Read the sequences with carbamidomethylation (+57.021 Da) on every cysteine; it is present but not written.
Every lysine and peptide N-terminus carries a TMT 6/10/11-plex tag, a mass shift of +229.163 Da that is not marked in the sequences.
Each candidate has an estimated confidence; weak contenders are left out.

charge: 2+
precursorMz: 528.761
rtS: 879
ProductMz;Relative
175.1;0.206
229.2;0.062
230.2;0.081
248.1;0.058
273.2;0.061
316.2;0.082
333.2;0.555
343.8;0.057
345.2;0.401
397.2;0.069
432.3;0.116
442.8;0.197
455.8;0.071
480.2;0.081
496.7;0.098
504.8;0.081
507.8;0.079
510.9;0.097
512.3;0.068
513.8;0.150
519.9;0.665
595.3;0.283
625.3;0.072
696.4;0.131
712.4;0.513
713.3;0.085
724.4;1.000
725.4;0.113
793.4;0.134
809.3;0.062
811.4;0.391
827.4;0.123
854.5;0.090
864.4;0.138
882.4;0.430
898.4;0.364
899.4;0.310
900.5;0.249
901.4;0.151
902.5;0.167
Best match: DSYESAR
Match confidence: very high, 99%
Elemental formula: C41[13C]4H70N11[15N]O17; Calculated mass: 1055.5086 Da; Matched intensity: 67%; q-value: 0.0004; Source protein: Laminin subunit alpha-3 (Lama3, Q61789); Residues: 2314-2320; Species: Mus musculus; Stretches of unproven order: none
Matched peaks: y1 175.1 | y3 333.2 | y5 625.3 | y6 712.4 | b1 345.2 | b2 432.3 | b3 595.3 | b4 724.4 | b5 811.4 | b6 882.4 | y2-NH3 229.2 | y3-NH3 316.2 | b5-H2O 793.4 | b6-H2O 864.4 | a4 696.4 | a6 854.5 | precursor-H2O^2 519.9 | y6 iso1 713.3 | b4 iso1 725.4

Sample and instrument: Species: Mus musculus. Protein digestion was performed with trypsin. Spectra were recorded on Orbitrap Fusion Lumos using CID fragmentation. Fragment m/z values are accurate only to about 0.5.